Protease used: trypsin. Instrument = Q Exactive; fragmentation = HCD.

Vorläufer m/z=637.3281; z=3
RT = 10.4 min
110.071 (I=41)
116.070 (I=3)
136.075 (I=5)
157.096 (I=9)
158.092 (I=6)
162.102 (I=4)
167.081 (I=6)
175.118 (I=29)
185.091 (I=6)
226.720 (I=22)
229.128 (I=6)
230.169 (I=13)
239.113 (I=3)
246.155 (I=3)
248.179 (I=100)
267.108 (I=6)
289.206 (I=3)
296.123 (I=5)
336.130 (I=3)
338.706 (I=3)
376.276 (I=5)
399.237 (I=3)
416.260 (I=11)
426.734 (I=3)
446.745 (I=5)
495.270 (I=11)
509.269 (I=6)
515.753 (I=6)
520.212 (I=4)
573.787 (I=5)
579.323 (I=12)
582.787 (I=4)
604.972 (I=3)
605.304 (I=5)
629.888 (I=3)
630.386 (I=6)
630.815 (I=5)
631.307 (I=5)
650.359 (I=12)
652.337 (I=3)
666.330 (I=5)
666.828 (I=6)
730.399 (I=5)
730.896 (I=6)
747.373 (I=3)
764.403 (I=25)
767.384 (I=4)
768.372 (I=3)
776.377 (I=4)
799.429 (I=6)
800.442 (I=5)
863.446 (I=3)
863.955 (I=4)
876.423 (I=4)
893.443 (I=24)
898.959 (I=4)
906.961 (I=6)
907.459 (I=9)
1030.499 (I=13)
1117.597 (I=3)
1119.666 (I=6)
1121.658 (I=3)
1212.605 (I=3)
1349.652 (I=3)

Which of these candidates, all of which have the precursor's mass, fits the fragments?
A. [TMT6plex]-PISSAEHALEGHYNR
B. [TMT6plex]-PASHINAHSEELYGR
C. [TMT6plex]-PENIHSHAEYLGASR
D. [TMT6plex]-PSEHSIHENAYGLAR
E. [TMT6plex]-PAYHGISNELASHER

D ([TMT6plex]-PSEHSIHENAYGLAR). Compare the matched b and y ions: 1 for A, 1 for B, 2 for C, 15 for D and 3 for E.

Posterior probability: 0.99
Ion assignments: 110.07 (H immonium); 136.08 (Y immonium); 158.09 (y1-NH3); 175.12 (y1); 229.13 (y2-NH3); 230.17 (tag ion); 239.11 (internal-EH-CO); 246.16 (y2); 267.11 (internal-EH); 399.24 (y4-NH3); 416.26 (y4); 509.27 (b7^2); 515.75 (y9^2); 573.79 (b8^2); 579.32 (y5); 630.82 (b9^2); 631.31 (b9^2 iso1); 650.36 (y6); 666.33 (b10^2); 666.83 (b10^2 iso1); 747.37 (y7-NH3); 764.40 (y7); 767.38 (b5); 776.38 (b12^2); 876.42 (y8-NH3); 893.44 (y8); 1030.50 (y9); 1212.61 (y11-H2O); 1349.65 (y12-H2O)